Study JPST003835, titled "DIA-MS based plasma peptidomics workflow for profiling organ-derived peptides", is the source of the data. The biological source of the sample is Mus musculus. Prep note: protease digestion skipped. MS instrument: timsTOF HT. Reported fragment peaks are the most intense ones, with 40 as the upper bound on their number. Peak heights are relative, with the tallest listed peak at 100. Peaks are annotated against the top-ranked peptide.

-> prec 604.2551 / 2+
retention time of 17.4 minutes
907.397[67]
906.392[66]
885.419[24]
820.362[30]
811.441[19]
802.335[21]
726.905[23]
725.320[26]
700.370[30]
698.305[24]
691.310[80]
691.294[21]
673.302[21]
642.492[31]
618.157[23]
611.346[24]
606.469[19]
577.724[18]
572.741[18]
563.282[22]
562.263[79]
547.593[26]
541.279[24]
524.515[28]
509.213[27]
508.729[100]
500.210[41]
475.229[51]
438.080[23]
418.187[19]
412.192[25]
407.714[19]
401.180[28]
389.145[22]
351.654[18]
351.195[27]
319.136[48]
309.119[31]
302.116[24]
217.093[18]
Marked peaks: {"319.136": "y2 +HY", "475.229": "y4 +GV", "562.263": "y5 +S", "691.310": "y6 +E", "906.392": "y8 +SQ", "302.116": "b2 +[+42.0106]-MQ", "389.145": "b3 +S", "673.302": "y6-H2O", "802.335": "y7-NH3", "401.180": "y7-H2O²⁺", "508.729": "y9-H2O²⁺", "509.213": "y9-NH3²⁺", "907.397": "y8+i"}
Call: [+42.0106]-MQSQESGVHY (99%)
Modifications: acetylation on the N-terminus | Calculated monoisotopic mass: 1206.4975 Da | Mass error: -1.6 ppm | Species: Mus musculus | Precursor neutral mass: 1206.496 Da